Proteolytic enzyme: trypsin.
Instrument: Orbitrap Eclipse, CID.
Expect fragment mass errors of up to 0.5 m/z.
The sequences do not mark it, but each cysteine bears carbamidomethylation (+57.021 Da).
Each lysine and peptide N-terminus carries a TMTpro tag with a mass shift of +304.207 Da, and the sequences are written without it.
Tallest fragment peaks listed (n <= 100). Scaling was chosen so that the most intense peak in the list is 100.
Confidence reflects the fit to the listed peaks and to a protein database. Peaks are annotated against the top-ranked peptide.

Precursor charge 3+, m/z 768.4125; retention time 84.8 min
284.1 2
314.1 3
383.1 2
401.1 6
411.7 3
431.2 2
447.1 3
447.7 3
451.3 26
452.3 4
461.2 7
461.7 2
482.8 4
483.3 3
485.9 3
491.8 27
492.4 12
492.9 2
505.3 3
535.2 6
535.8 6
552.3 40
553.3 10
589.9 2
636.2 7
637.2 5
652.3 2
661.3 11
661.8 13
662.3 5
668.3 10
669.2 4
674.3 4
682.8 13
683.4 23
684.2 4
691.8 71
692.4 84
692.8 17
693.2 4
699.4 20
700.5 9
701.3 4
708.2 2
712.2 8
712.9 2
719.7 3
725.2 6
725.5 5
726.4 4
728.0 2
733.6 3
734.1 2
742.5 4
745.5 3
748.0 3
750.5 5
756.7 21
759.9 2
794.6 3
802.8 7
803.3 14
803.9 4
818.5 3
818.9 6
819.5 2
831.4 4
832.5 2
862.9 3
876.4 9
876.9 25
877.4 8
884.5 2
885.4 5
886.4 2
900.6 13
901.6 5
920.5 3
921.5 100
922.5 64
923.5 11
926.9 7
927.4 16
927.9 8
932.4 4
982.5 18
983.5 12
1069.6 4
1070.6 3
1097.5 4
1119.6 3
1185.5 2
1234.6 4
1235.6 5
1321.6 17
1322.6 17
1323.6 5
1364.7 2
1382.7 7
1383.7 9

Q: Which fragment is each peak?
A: y1 +K at 451.3, y2 +T at 552.3, y3 +F at 699.4, y4 +W at 885.4, y5 +P at 982.5, y5^2 at 491.8, y6 +S at 1069.6, y9 +PTD at 1382.7, y9^2 at 692.4, y12^2 +GPV at 818.5, b2 +EA at 505.3, b3 +Y at 668.3, b6 +GPV at 921.5, b8 +PT at 1119.6, b9 +D at 1234.6, b10 +S at 1321.6, b10^2 at 661.8, b12^2 +PW at 803.3, b13^2 +F at 876.9, b14^2 +T at 927.4, y9-H2O^2 at 682.8, y1+i at 452.3, y2+i at 553.3, b3+i at 669.2, y3+i at 700.5, y4+i at 886.4, b6+i at 922.5, y5+i at 983.5, y6+i at 1070.6, b10+i at 1322.6

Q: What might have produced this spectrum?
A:
* EAYGPVPTDSPWFTK 99%

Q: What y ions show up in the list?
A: y1, y2, y3, y4, y5, y6, y9 and y12.

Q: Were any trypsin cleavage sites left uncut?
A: No, none.